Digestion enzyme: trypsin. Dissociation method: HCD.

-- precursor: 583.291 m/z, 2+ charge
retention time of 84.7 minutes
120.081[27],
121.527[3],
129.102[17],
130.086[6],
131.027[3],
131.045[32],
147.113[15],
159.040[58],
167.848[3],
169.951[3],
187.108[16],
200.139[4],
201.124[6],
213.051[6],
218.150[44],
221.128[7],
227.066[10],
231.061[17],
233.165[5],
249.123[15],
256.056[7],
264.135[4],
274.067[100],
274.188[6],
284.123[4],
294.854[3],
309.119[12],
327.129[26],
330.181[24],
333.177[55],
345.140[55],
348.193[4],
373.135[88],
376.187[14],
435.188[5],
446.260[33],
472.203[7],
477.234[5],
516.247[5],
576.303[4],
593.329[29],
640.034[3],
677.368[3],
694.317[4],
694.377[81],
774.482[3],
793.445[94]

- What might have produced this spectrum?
  [+43.0058]-DDVVTFIDAK, near certain, 99%

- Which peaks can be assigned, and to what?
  {"120.081": "F immonium", "129.102": "y1-H2O", "130.086": "y1-NH3", "131.045": "a1", "147.113": "y1", "159.040": "b1", "200.139": "y2-H2O", "201.124": "y2-NH3", "218.150": "y2", "221.128": "internal TF-CO", "249.123": "internal TF", "256.056": "b2-H2O", "274.067": "b2", "330.181": "internal VTF-H2O", "333.177": "y3", "345.140": "a3", "348.193": "internal VTF", "373.135": "b3", "376.187": "internal FID", "446.260": "y4", "472.203": "b4", "477.234": "internal TFID", "576.303": "y5-NH3", "593.329": "y5", "694.377": "y6", "793.445": "y7"}